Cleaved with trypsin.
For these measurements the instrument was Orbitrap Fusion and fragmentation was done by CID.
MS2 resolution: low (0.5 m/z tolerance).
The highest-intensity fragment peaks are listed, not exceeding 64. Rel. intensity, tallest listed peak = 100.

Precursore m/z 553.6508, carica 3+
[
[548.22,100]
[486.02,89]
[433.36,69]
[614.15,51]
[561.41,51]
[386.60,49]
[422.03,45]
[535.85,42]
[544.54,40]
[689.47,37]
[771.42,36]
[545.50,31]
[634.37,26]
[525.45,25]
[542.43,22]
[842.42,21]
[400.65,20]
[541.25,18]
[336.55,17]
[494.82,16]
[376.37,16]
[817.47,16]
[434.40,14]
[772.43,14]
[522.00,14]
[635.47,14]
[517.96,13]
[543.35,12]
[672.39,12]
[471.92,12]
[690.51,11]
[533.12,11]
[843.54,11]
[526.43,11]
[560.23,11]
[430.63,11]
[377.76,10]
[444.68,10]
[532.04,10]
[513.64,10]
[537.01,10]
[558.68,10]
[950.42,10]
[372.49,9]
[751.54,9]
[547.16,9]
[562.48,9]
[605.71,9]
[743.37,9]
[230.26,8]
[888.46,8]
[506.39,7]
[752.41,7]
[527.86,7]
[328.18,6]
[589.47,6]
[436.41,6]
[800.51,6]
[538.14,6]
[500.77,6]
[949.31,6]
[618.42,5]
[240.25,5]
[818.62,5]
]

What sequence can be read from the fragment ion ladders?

In neutral form, the 3+ precursor at m/z 553.6508 has a mass of 1657.931 Da.

y series (read from the C-terminus; start 19.018, water plus a proton):
y1 376.37: +357.35 = K(+229.16)
y2 433.36: +56.99 = G
y3 561.41: +128.05 = Q
y4 689.47: +128.06 = Q
y5 817.47: +128.00 = Q
y6 888.46: +70.99 = A
Between the last y ion and the whole peptide (MH+): 770.48 = an open gap

In the b series, reading runs from the N-terminus and begins at a proton (1.007):
b2 506.39: +505.38 = a gap that may be E + F, or E + M(+15.99), or L/I + Y, after taking off the terminal +229.16 (this step gives no order)
b3 634.37: +127.98 = Q
b4 771.42: +137.05 = H
b5 842.42: +71.00 = A

Result: {505.38}QHAQQQGK(tmt), incomplete where a mass is shown.

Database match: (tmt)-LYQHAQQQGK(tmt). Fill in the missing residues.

The gap of 505.38 is (tmt)-LY, calculated 505.310.
Total: 1657.931 Da calculated, 1657.931 Da from the precursor.

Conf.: almost certain, 99%
Explained peaks:
b6++ 486.02
y2+ 433.36
b8++ 614.15
y3+ 561.41
b4++ 386.60
b5++ 422.03
y4+ 689.47
b4+ 771.42
b3+ 634.37
b5+ 842.42
y1+ 376.37
y5+ 817.47
y2+ isotope 434.40
b4+ isotope 772.43
b3+ isotope 635.47
y4-NH3+ 672.39
y4+ isotope 690.51
b5+ isotope 843.54
y6++ 444.68
y7++ 513.64
y3+ isotope 562.48
y6+ 888.46
b2+ 506.39
y5-NH3+ 800.51
y5+ isotope 818.62